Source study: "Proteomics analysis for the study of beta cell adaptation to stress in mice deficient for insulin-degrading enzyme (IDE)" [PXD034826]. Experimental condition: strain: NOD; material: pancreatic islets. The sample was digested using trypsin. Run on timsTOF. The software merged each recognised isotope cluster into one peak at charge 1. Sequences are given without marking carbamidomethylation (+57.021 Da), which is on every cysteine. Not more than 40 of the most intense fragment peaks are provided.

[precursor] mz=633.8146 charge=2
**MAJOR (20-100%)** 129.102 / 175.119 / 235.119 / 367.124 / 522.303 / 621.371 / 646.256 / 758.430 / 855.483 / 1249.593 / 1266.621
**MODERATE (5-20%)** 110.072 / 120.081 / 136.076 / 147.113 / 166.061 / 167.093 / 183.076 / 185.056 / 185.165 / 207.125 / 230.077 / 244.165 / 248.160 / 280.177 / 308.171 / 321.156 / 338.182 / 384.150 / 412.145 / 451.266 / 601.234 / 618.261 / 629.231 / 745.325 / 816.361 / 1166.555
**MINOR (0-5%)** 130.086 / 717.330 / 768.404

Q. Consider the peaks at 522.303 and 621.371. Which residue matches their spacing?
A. The residue mass of valine (V) is 99.068, which matches the gap of 99.068.

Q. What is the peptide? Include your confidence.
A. (-17.03)-QADNPHVALYR
Probability correct: 99%

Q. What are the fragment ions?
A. 175.119 = y1; 338.182 = y2; 451.266 = y3; 522.303 = y4; 621.371 = y5; 758.430 = y6; 855.483 = y7; 183.076 = b2; 412.145 = b4; 646.256 = b6; 745.325 = b7; 816.361 = b8; 321.156 = y2-NH3; 629.231 = b6-NH3; 384.150 = a4; 618.261 = a6; 717.330 = a7; 1266.621 = prec; 207.125 = int(PH-CO); 230.077 = int(DN); 235.119 = int(PH); 308.171 = int(HVA); 110.072 = Imm-H; 136.076 = Imm-Y

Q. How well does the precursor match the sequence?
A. m/z calculated: 633.8149. Resulting error: -0.5 ppm.

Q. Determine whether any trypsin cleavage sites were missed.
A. No.

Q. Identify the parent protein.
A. Hypoxia up-regulated protein 1 (Hyou1, Q9JKR6), residues 107 to 117.

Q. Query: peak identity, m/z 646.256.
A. You are looking at b6 at m/z 646.256, which corresponds to the first 6 residues (QADNPH), charge 1+.